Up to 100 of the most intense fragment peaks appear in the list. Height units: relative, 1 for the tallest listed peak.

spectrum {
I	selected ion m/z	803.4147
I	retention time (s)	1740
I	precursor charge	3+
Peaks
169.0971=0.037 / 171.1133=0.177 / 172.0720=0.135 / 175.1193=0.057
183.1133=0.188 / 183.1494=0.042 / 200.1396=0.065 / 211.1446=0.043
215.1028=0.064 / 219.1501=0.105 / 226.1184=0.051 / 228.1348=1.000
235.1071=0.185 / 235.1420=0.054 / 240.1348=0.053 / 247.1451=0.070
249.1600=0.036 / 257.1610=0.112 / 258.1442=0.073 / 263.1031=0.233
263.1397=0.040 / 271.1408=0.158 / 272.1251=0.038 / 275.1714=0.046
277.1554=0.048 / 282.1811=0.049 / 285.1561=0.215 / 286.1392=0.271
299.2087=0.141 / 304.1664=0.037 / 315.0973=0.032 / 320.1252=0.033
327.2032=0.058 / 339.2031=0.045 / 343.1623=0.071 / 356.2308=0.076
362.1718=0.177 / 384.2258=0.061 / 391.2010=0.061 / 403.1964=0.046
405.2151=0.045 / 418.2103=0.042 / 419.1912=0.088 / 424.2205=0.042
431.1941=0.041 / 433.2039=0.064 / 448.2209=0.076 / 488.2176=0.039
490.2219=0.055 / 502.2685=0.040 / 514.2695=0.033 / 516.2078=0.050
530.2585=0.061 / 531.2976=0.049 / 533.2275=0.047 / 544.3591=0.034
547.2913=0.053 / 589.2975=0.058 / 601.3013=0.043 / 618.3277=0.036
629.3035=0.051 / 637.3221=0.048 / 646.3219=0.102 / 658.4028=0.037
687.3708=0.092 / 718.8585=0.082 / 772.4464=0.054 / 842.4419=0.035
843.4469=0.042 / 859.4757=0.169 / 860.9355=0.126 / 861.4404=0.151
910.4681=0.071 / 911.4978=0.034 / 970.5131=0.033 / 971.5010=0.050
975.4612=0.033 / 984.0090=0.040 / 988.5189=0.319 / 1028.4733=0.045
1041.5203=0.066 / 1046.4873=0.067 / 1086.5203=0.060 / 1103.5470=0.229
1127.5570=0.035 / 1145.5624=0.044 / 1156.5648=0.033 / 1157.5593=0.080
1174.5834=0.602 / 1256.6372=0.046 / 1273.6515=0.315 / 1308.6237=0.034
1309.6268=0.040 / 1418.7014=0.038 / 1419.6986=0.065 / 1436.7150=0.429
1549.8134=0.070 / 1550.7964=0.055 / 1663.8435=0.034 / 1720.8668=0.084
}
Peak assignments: [(171.11, "int(VA)"), (172.07, "int(GN)"), (200.14, "a3"), (215.10, "int(VD)"), (219.15, "int(FV-CO)"), (228.13, "b3"), (235.11, "int(DF-CO)"), (247.15, "int(FV)"), (249.16, "int(IY-CO)"), (257.16, "y2-H2O"), (258.14, "y2-NH3"), (263.10, "int(DF)"), (263.14, "int(YV)"), (271.14, "int(VGN)"), (275.17, "y2"), (277.16, "int(IY)"), (285.16, "int(GNI)"), (286.14, "int(AVD)"), (299.21, "a4"), (304.17, "int(FVG)"), (327.20, "b4"), (362.17, "int(VDF)"), (384.23, "int(VGNI)"), (391.20, "int(NIY)"), (418.21, "int(FVGN)"), (419.19, "int(DFVG)"), (424.22, "b5-H2O"), (448.22, "int(GNIY)"), (544.36, "y4"), (589.30, "b6"), (637.32, "y11(2+)"), (658.40, "y5"), (718.86, "y12(2+)"), (772.45, "y6"), (842.44, "y7-NH3"), (859.48, "y7"), (860.94, "y15(2+)"), (861.44, "y15(2+)+i"), (910.47, "y16(2+)"), (970.51, "y8-H2O"), (971.50, "y8-NH3"), (984.01, "y17(2+)"), (988.52, "y8"), (1041.52, "y18(2+)"), (1086.52, "y9-NH3"), (1103.55, "y9"), (1156.56, "y10-H2O"), (1157.56, "y10-NH3"), (1174.58, "y10"), (1256.64, "y11-NH3"), (1273.65, "y11"), (1418.70, "y12-H2O"), (1419.70, "y12-NH3"), (1436.72, "y12"), (1549.81, "y13"), (1663.84, "y14"), (1720.87, "y15")]
Shortlist:
- GVAVDFVGNIYVADESNNRIQK, almost certain, 99%
Modified residues: none; Error: +3.8 ppm; Intensity explained: 76%; Bond coverage: 17 of 21; Species: Nitrospira moscoviensis; Residues the ladder does not order: G1-A3, R19-I20, Q21-K22

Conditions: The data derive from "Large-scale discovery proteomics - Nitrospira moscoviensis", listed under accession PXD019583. Organism of origin: Nitrospira moscoviensis. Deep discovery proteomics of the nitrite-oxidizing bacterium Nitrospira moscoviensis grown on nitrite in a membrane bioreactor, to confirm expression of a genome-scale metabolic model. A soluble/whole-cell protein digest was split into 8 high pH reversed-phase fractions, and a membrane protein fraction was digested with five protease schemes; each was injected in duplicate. Recorded for this sample: strain: M-1; genome: NZ_CP011801.1; material: cells; medium: NOB mineral salts medium with nitrite; setting: membrane bioreactor, steady state; extract: membrane protein fraction (DDM solubilised). The protease here was trypsin. Data were collected on Q Exactive.